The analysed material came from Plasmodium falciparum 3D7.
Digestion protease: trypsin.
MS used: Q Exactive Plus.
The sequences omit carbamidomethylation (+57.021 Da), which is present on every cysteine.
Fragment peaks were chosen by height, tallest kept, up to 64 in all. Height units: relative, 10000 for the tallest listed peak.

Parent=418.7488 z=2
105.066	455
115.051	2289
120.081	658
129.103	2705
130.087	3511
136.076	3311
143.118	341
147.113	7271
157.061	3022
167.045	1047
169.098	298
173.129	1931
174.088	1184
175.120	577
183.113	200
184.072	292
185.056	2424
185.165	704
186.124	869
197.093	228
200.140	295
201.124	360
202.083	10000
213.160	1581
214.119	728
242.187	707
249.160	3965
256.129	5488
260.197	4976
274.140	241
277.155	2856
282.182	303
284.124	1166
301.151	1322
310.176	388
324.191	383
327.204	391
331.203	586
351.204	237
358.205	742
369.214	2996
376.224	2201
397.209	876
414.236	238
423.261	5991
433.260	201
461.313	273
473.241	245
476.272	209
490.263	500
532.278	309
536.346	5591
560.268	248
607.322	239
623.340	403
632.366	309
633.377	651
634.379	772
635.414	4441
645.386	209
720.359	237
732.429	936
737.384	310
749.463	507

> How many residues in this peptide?
Residue count: 7.

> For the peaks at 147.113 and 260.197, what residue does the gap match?
Difference 113.084, in line with leucine or isoleucine (L/I) (residue mass 113.084).

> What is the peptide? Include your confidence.
SNVLYIK
Certainty: almost certain, 99%

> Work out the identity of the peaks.
m/z 129.103: y1-18
m/z 130.087: y1-17
m/z 136.076: immonium Y
m/z 147.113: y1
m/z 174.088: a2
m/z 184.072: b2-18
m/z 185.056: b2-17
m/z 185.165: int. VL-28
m/z 186.124: int. NV-28
m/z 202.083: b2
m/z 213.160: int. VL
m/z 214.119: int. NV
m/z 242.187: y2-18
m/z 249.160: int. LY-28
m/z 260.197: y2
m/z 277.155: int. LY
m/z 284.124: b3-17
m/z 301.151: b3
m/z 327.204: int. NVL
m/z 376.224: int. VLY
m/z 397.209: b4-17
m/z 414.236: b4
m/z 423.261: y3
m/z 536.346: y4
m/z 560.268: b5-17
m/z 635.414: y5
m/z 732.429: y6-17
m/z 749.463: y6

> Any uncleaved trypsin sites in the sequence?
Missed sites: 0.

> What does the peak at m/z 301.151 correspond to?
At m/z 301.151: b3, corresponding to the first 3 residues (SNV), charge 1+.

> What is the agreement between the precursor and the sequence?
From the calculated m/z, 418.7475, an error of +3.2 ppm follows.